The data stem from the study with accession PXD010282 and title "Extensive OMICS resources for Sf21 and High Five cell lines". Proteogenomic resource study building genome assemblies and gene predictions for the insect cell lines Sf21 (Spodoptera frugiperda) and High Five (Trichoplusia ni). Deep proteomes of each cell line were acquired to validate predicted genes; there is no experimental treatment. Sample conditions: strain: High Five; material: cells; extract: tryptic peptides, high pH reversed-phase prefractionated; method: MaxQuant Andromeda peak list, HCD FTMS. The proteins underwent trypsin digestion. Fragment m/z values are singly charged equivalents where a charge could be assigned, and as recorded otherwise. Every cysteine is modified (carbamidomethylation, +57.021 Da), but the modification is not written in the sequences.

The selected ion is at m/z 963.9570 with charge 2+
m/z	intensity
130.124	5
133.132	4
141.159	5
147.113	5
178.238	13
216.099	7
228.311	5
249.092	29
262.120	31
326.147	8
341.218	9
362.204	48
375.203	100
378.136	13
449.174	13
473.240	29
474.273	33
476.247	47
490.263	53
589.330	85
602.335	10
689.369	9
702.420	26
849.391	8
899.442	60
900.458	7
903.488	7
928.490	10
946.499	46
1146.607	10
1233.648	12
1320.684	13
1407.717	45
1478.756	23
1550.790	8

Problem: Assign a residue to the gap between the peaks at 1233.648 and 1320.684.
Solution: The gap equals 87.036 and corresponds to serine (S), which has a residue mass of 87.032.

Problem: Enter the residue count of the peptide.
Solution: Number of residues: 19.

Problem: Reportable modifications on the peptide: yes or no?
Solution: Yes (oxidation on M1).

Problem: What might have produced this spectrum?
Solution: M[+15.9949]TEAASSSGSVNTVISQNK - 99%

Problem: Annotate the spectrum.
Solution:
147.113 → y1
249.092 → b2
378.136 → b3
449.174 → b4
476.247 → y4
589.330 → y5
903.488 → y8
1146.607 → y11
1233.648 → y12
1320.684 → y13
1407.717 → y14
1478.756 → y15

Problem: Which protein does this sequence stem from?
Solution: Uncharacterized protein LOC113505626 isoform X1 (LOC113505626, A0A7E5WTR7, Trichoplusia ni), residues 417 to 435.